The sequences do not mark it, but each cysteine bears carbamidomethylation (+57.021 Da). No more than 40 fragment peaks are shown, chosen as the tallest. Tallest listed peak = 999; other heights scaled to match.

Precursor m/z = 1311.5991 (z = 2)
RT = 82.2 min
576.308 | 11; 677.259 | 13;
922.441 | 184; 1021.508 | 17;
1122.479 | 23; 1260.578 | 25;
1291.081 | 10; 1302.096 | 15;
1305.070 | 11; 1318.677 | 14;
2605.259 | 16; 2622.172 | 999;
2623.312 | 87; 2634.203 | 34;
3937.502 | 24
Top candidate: SCGYEVNSFQNTLTVPFTGCNVK - low
Ion assignments: y8 at 922.44, y9 at 1021.51, y12-H2O at 1318.68

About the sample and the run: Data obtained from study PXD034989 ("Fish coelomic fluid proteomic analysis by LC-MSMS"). For digestion, trypsin was used. MS used: timsTOF Pro.